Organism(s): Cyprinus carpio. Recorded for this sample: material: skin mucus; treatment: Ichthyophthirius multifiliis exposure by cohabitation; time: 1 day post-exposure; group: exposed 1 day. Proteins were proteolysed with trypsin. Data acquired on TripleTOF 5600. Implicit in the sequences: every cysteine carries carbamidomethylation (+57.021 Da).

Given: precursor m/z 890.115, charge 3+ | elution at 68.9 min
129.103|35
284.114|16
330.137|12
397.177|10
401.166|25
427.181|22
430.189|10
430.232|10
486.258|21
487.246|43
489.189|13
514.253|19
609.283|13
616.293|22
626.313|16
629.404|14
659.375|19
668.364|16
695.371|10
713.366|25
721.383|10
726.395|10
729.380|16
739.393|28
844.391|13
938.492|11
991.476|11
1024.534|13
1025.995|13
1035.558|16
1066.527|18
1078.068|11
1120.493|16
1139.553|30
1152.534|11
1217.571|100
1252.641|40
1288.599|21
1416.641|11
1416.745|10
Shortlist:
- ADVDIKAPDVDIKAPEFDIEGPEGK, probability 99%
Mods: none; Elemental formula: C118H186N28O42; Intensity explained: 64%; From protein: LOW QUALITY PROTEIN: neuroblast differentiation-associated protein AHNAK-like (LOC109077176, A0A9R0ADB4); Position in protein: 2310-2334
Ions assigned:
129.103|35 "y1-H2O"
284.114|16 "none"
330.137|12 "none"
397.177|10 "none"
401.166|25 "b4"
427.181|22 "int PDVD"
430.189|10 "none"
430.232|10 "y4"
486.258|21 "a5"
487.246|43 "y5"
489.189|13 "none"
514.253|19 "b5"
609.283|13 "y11(2+)"
616.293|22 "y6"
626.313|16 "none"
629.404|14 "none"
659.375|19 "none"
668.364|16 "int PDVDIK"
695.371|10 "b7-H2O"
713.366|25 "none"
721.383|10 "none"
726.395|10 "b14(2+)"
729.380|16 "y7"
739.393|28 "none"
844.391|13 "y8"
938.492|11 "none"
991.476|11 "y9"
1024.534|13 "b10"
1025.995|13 "none"
1035.558|16 "none"
1066.527|18 "none"
1078.068|11 "y20(2+)"
1120.493|16 "none"
1139.553|30 "b11"
1152.534|11 "none"
1217.571|100 "y11"
1252.641|40 "b12"
1288.599|21 "y12"
1416.641|11 "none"
1416.745|10 "none"